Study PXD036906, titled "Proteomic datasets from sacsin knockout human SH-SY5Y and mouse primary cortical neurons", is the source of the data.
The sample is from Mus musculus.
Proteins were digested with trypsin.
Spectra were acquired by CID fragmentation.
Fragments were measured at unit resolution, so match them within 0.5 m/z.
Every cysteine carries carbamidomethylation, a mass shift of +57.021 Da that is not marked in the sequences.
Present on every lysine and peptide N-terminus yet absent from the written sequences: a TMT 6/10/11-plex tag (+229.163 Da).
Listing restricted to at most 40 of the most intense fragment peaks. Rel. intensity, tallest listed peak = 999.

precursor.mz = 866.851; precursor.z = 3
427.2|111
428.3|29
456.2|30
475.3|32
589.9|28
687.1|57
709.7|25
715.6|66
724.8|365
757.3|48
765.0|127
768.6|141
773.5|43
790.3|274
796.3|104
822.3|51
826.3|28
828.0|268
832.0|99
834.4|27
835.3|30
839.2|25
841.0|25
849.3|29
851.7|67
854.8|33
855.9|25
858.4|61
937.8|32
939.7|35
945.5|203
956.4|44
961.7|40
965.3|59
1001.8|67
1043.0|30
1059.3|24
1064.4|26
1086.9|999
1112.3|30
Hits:
#1 NELHNLLDKPQLQGIPVLV | uncertain
Neutral mass: 2597.531 Da
Fragment annotation: b15^2 at 1086.9 | b15^3 at 724.8 | b17^3 at 790.3 | b18^3 at 828.0 | b9^2 or y12^2 at 768.6 | y4 at 427.2 | b13^2 at 1001.8 | b2-NH3 at 456.2 | y4 isotope at 428.3 | b8^2 at 589.9